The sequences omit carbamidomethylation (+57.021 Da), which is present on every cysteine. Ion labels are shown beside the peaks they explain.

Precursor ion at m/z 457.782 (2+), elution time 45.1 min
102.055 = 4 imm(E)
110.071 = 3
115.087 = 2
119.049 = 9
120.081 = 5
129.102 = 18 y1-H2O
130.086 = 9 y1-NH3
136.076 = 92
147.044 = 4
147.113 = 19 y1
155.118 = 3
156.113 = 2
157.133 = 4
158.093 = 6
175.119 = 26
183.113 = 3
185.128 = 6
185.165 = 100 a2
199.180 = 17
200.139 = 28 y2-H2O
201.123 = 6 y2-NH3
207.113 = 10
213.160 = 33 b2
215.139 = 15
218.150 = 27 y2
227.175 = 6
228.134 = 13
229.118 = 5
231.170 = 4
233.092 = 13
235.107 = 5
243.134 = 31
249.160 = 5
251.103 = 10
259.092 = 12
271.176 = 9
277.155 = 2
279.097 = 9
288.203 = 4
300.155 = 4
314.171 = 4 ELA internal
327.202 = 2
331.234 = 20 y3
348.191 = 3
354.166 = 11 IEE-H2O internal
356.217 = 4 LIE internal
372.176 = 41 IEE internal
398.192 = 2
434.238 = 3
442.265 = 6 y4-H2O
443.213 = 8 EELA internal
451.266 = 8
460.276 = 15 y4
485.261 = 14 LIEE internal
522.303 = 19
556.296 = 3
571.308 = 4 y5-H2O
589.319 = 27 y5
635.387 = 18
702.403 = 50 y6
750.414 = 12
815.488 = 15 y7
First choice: VLIEELAK
Probability: 0.99
Calculated mass: 913.5484 Da; Share of listed intensity explained: 53%; Backbone bonds with an ion: 7 of 7; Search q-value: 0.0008; Taxon: Synechococcus elongatus; Measured neutral mass: 913.549 Da

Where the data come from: Sample organism: Synechococcus elongatus PCC 7942 = FACHB-805. The study examines how thylakoid membranes and photosynthetic complexes are formed in the cyanobacterium Synechococcus elongatus PCC 7942. Thylakoid biogenesis was modulated by light: cultures were grown 14 days under growth light or high light, then the high-light culture was moved to low light for 5 days. Thylakoid membrane proteomes were compared across these stages by label-free quantification. Sample conditions: strain: PCC 7942; material: isolated thylakoid membranes; genotype: wild type; medium: BG11; treatment: growth light (40 µmol photons m-2 s-1); time: 14 days. The peptides result from digestion with trypsin. MS/MS acquired on Q Exactive.